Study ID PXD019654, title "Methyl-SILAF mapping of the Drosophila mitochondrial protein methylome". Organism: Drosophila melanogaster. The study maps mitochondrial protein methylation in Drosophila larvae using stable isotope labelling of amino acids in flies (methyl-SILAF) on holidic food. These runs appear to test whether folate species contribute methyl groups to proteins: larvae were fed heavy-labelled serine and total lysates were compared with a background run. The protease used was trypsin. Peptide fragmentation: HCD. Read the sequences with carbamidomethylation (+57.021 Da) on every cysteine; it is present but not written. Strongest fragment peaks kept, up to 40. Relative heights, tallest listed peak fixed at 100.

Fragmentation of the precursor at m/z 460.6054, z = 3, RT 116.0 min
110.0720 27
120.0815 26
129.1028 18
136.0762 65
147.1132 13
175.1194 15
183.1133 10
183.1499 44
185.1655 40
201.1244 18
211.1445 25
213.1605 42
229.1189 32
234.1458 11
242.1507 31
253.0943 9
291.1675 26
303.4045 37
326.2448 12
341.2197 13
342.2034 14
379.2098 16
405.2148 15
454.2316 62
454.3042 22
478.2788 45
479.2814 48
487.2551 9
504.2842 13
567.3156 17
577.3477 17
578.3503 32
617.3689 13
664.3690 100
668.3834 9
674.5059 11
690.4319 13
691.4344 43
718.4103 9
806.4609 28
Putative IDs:
1. LVLQYVPIYGSK, probability 0.99
Chemical formula: C67H106N14O17
Mass error: +6.0 ppm
Intensity explained: 55%
Cleavages seen: 10 of 11
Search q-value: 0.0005
Precursor neutral mass: 1378.794 Da
Order taken from the database: L1-V2
Identified fragments: 129.1028 y(1)-H2O, 136.0762 imm Y, 147.1132 y(1), 183.1499 internal PI-CO, 185.1655 a(2), 211.1445 internal PI, 213.1605 b(2), 234.1458 y(2), 242.1507 internal LQ, 291.1675 y(3), 326.2448 b(3), 341.2197 internal VLQ, 405.2148 internal LQY, 454.2316 y(4), 454.3042 b(4), 504.2842 internal VLQY, 567.3156 y(5), 617.3689 b(5), 664.3690 y(6)